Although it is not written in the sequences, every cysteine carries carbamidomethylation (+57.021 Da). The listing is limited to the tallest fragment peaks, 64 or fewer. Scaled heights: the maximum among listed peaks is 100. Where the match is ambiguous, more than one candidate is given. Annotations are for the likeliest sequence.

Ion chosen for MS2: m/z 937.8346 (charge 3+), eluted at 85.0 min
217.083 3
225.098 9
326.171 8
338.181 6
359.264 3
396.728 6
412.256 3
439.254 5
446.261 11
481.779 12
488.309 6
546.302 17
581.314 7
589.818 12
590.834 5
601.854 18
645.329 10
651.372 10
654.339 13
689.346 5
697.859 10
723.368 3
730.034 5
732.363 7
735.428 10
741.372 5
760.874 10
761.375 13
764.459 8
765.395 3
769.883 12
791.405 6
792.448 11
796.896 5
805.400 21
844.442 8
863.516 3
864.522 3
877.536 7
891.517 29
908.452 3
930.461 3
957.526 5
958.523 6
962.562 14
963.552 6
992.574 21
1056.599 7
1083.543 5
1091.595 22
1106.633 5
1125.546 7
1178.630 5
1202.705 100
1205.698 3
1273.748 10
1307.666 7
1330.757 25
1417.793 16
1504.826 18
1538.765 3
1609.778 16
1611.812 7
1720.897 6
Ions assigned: 359.264 y3+; 488.309 y4+; 651.372 y5+; 764.459 y6+; 877.536 y7+; 992.574 y8+; 1202.705 y10+; 601.854 y10++; 1273.748 y11+; 1330.757 y12+; 1417.793 y13+; 1504.826 y14+; 1720.897 y16+; 225.098 b2+; 338.181 b3+; 735.428 b6+; 792.448 b7+; 396.728 b7++; 891.517 b8+; 446.261 b8++; 962.562 b9+; 481.779 b9++; 1091.595 b10+; 546.302 b10++; 1178.630 b11+; 589.818 b11++; 1307.666 b12+; 654.339 b12++; 697.859 b13++; 741.372 b14++; 1538.765 b15+; 769.883 b15++; 805.400 b16++; 645.329 b12-H2O++; 689.346 b13-NH3++; 732.363 b14-H2O++; 760.874 b15-H2O++; 761.375 b15-NH3++; 863.516 a8+; 217.083 internal ES; 326.171 internal PID; 439.254 internal PIDL; 864.522 a8+ isotope
Peptide call: SHLRQLGVAESESSGAPIDLLYELVK
Match confidence: secure
Other possibilities: n/a
PTMs: none; Elemental formula: C124H203N33O41; Monoisotopic mass: 2810.4814 Da; Bonds covered: 19 of 25; Taxon: Homo sapiens; Stretches of unproven order: S1-H2, R4-L6, P17-I18, L24-K26

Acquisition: Species: Homo sapiens. Sample details: strain: U2OS; treatment: hydroxyurea; time: 24 h; extract: His10-SUMO-2 conjugate purification (denaturing). The protease here was trypsin. Fragmentation technique: HCD.